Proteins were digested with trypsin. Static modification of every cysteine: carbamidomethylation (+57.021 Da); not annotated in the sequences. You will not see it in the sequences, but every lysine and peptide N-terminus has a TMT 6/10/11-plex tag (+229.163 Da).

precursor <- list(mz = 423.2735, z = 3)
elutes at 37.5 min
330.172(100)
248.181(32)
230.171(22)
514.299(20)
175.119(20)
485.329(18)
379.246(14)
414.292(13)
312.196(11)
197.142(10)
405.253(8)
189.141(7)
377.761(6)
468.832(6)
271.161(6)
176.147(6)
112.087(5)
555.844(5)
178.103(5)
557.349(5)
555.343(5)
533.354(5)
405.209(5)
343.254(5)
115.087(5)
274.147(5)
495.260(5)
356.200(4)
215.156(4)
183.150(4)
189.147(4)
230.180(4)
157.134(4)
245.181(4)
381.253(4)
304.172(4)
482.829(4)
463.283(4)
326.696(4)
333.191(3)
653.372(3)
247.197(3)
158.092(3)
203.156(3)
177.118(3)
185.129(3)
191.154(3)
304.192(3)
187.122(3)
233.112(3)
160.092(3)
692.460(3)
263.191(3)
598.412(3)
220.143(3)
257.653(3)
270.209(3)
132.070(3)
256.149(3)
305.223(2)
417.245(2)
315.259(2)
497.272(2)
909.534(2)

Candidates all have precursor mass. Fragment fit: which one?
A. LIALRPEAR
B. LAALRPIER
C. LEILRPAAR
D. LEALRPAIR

B fits best.

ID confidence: secure, 99%
Assignments: 112.09 (imm R-17); 158.09 (y1-17); 175.12 (y1); 230.17 (tag ion); 257.65 (y4(2+)); 315.26 (a1); 326.70 (y5-18(2+)); 343.25 (b1); 377.76 (b5(2+)); 414.29 (b2); 417.25 (y3); 463.28 (y8(2+)); 482.83 (b7(2+)); 485.33 (b3); 497.27 (y4-17); 514.30 (y4); 598.41 (b4); 653.37 (y5-17)